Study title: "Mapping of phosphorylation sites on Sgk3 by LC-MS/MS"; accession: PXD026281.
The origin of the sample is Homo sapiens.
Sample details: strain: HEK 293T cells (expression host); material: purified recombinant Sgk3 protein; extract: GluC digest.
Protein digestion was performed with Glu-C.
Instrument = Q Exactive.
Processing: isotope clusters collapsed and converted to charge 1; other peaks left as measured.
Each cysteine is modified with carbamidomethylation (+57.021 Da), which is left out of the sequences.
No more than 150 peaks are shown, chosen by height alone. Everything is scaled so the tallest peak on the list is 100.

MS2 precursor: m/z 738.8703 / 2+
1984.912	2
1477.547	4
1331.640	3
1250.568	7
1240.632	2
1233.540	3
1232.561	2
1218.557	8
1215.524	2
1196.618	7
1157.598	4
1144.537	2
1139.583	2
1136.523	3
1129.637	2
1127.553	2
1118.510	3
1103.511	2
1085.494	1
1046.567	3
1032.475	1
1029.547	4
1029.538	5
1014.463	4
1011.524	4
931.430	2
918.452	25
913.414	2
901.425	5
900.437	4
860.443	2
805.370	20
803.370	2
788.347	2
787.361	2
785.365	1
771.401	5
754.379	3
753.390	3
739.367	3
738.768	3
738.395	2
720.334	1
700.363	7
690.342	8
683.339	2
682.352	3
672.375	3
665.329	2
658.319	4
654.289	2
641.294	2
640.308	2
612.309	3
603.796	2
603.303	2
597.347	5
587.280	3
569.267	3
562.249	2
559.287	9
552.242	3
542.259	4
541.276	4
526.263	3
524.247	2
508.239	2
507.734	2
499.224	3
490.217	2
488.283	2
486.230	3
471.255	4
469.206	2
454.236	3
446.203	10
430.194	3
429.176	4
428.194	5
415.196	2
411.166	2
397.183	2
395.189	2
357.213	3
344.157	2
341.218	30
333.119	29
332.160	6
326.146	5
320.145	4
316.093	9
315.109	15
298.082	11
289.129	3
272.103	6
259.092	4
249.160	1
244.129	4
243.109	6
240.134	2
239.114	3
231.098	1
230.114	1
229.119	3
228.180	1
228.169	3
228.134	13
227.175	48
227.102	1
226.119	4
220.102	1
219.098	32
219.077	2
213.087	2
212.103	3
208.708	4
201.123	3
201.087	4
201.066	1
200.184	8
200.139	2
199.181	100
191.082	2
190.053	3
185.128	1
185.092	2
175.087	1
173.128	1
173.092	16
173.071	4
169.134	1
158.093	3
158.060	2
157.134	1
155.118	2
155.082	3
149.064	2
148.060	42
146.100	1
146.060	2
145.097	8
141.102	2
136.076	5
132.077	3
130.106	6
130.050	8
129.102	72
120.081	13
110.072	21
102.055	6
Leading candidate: IINW[Dioxidation]LDKNQTAE
Assignment confidence: probable, 90%
Mods: dioxidation on W4; Theoretical neutral mass: 1475.7256 Da; Cleavages seen: 10 of 11; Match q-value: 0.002; Protein: Heat shock cognate 71 kDa protein (HSPA8, P11142); Protein's organism: Homo sapiens; Precursor neutral mass: 1475.726 Da
Ions assigned: 199.181 is a2; 227.175 is b2; 148.060 is y1; 219.098 is y2; 341.218 is b3; 333.119 is int. NW[Dioxidation]; 918.452 is y8; 805.370 is y7; 173.092 is int. TA; 228.134 is int. IN; 446.203 is int. INW[Dioxidation]; 559.287 is b4; 690.342 is y6; 130.050 is y1-H2O; 145.097 is int. TA-CO; 200.184 is a2 M+1; 1250.568 is y10; 243.109 is int. NQ; 102.055 is imm E; 332.160 is int. W[Dioxidation]L; 1029.538 is b8; 901.425 is y8-NH3; 326.146 is int. NQT-H2O; 1011.524 is b8-H2O; 471.255 is int. LDKN; 320.145 is y3; 542.259 is b4-NH3; 244.129 is int. DK; 201.087 is y2-H2O; 1157.598 is b9; 900.437 is y8-H2O; 541.276 is b4-H2O; 212.103 is int. QT-H2O; 357.213 is int. LDK; 1118.510 is y9-H2O; 1136.523 is y9; 672.375 is b5; 155.082 is int. TA-H2O; 486.230 is int. DKNQ; 1233.540 is y10-NH3; 430.194 is y4-H2O; 229.119 is int. LD; 201.123 is int. LD-CO; 344.157 is int. NQT; 1139.583 is b9-H2O; 200.139 is int. IN-CO; 1232.561 is y10-H2O; 788.347 is y7-NH3; 1240.632 is b10-H2O; 787.361 is y7-H2O; 562.249 is y5; 415.196 is int. NQTA; 149.064 is y1 M+1; 220.102 is y2 M+1; 146.100 is int. TA-CO M+1; 228.180 is b2 M+1; 230.114 is int. QT